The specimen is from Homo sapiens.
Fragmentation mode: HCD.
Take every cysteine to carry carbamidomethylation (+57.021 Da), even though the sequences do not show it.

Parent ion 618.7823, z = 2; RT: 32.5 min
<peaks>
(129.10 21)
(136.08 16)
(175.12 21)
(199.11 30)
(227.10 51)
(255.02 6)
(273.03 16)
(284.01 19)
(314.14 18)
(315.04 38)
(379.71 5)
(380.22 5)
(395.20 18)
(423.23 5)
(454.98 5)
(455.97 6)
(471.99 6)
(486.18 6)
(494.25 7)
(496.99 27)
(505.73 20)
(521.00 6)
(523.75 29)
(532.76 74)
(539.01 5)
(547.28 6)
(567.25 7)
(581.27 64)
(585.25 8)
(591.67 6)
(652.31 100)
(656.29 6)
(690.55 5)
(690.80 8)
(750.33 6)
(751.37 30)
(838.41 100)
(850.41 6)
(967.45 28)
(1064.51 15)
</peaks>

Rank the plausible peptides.
GDPESVAGEYGR - confident

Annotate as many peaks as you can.
175.12	y1
581.27	y5
652.31	y6
751.37	y7
838.41	y8
967.45	y9
1064.51	y10
532.76	y10^2+
486.18	b5
585.25	b6
656.29	b7
523.75	y10-H2O^2+
567.25	b6-H2O
199.11	int. PE-CO
227.10	int. PE
314.14	int. PES
136.08	immonium Y

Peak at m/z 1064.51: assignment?
The m/z 1064.51 peak is y10, meaning the last 10 residues (PESVAGEYGR), charge 1+.

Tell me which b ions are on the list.
b5, b6 and b7.

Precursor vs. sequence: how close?
The computed m/z is 618.7782; the error is therefore +6.6 ppm.

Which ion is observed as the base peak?
For m/z 838.41, the assignment is y8: the last 8 residues (SVAGEYGR), charge 1+.